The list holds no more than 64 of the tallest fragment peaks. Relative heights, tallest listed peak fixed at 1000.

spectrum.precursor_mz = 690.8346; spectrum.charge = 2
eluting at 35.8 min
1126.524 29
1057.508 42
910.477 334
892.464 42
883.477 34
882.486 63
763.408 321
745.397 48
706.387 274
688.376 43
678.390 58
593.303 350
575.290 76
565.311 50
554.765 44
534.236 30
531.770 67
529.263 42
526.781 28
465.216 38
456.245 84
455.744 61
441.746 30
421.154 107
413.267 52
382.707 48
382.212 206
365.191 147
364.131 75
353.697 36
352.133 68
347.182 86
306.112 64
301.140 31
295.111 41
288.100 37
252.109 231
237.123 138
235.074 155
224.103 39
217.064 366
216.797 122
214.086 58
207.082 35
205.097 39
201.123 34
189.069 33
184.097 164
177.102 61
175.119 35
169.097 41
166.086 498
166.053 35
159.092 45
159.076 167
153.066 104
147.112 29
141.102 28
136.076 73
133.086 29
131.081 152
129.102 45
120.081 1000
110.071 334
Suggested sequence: HNLK(+100.02)LGFM(+15.99)SAF
ID confidence: probable
PTMs: succinylation on K4 and oxidation on M8 | Formula: C63H93N15O18S | Monoisotopic mass: 1379.6544 Da | Share of listed intensity explained: 80% | Cleavages seen: 9 of 10 | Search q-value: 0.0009 | Protein: Dihydrolipoyllysine-residue succinyltransferase component of 2-oxoglutarate dehydrogenase complex, mitochondrial (Dlst, Q9D2G2) | Protein's organism: Mus musculus | Order not shown by the fragments: H1-N2
Fragment matches:
m/z 110.071: immonium H
m/z 120.081: immonium F
m/z 131.081: internal SA-CO
m/z 159.076: internal SA
m/z 166.086: y1
m/z 177.102: internal GF-CO
m/z 205.097: internal GF
m/z 207.082: internal M(+15.99)S-CO
m/z 217.064: internal M(+15.99)S-H2O
m/z 235.074: internal M(+15.99)S
m/z 237.123: y2
m/z 252.109: b2
m/z 288.100: internal M(+15.99)SA-H2O
m/z 295.111: internal FM(+15.99)
m/z 306.112: internal M(+15.99)SA
m/z 347.182: b3-H2O
m/z 352.133: internal GFM(+15.99)
m/z 353.697: b5^2+
m/z 365.191: b3
m/z 382.212: b6^2+
m/z 455.744: b7^2+
m/z 456.245: internal NLK(+100.02)
m/z 465.216: internal LGFM(+15.99)
m/z 529.263: b8^2+
m/z 565.311: a4
m/z 575.290: b4-H2O
m/z 593.303: b4
m/z 678.390: a5
m/z 688.376: b5-H2O
m/z 706.387: b5
m/z 745.397: b6-H2O
m/z 763.408: b6
m/z 882.486: a7
m/z 892.464: b7-H2O
m/z 910.477: b7
m/z 1057.508: b8
m/z 1126.524: b9-H2O

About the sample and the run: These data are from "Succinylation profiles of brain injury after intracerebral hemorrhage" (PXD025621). The sample analysed here came from Mus musculus. Conditions of this sample: strain: C57BL/6; material: brain tissue; treatment: sham (saline injection); time: 3 days after surgery; extract: succinyllysine-enriched peptides. Digestion protease: trypsin. Measured on Q Exactive HF (HCD).